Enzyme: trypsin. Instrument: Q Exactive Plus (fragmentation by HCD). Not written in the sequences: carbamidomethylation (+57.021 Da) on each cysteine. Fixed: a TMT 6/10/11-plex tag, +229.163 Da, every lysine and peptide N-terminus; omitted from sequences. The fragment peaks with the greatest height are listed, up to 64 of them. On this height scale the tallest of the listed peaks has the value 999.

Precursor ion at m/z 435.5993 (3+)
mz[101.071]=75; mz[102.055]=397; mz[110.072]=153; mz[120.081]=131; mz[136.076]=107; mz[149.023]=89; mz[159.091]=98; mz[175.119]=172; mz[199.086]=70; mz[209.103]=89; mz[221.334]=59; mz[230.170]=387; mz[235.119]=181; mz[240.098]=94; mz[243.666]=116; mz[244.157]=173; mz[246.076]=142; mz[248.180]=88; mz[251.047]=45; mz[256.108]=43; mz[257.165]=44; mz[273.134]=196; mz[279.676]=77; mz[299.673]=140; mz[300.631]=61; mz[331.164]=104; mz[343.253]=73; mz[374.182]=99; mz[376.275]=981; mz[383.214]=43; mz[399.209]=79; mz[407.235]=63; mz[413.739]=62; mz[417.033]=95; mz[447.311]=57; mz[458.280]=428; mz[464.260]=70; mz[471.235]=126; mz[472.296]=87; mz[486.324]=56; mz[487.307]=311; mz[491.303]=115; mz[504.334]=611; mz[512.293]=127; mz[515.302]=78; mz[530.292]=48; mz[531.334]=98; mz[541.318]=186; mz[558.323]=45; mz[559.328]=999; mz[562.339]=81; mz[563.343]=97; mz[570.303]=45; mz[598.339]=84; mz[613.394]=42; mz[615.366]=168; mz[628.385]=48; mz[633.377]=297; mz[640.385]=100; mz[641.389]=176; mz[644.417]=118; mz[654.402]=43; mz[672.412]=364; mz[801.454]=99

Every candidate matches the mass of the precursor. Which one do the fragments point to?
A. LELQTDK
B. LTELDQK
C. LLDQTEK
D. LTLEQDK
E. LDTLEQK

E, namely LDTLEQK. Matched b and y ions by option: 4 for A, 4 for B, 2 for C, 3 for D and 8 for E.

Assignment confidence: firm, 99%
Identified fragments: 376.275 [y1+] | 504.334 [y2+] | 633.377 [y3+] | 343.253 [b1+] | 458.280 [b2+] | 559.328 [b3+] | 672.412 [b4+] | 801.454 [b5+] | 486.324 [y2-H2O+] | 487.307 [y2-NH3+] | 244.157 [y2-NH3++] | 615.366 [y3-H2O+] | 541.318 [b3-H2O+] | 654.402 [b4-H2O+] | 531.334 [a3+] | 644.417 [a4+] | 101.071 [imm. Q] | 102.055 [imm. E] | 230.170 [tag ion]